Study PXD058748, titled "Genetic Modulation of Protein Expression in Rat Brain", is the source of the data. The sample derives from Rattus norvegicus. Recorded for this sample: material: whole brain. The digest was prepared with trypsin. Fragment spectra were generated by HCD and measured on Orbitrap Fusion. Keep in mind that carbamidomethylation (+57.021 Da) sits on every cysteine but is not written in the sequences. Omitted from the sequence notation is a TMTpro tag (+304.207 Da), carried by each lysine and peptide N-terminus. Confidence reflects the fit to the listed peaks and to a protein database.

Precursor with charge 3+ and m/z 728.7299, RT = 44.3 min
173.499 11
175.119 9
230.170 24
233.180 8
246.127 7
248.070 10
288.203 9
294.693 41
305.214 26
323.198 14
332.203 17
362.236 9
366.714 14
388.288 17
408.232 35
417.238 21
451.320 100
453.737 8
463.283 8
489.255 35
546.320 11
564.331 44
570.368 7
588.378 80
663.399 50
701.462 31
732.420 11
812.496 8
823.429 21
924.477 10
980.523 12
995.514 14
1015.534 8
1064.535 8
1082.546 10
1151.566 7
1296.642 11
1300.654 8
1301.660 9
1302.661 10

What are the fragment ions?
y1 +K (451.32); y2 +H (588.38); y2²⁺ (294.69); y3 +L (701.46); b1 +G (362.24); b2 +T (463.28); b3 +T (564.33); b4 +V (663.40); b5 +C (823.43); b6 +T (924.48); b7 +A (995.51); b8 +S (1082.55); y2-H2O (570.37); y4-NH3 (812.50); b3-H2O (546.32); b8-H2O (1064.54); int. SC (248.07); tag ion (305.21)

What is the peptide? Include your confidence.
1. GTTVCTASCLQLHK: 99%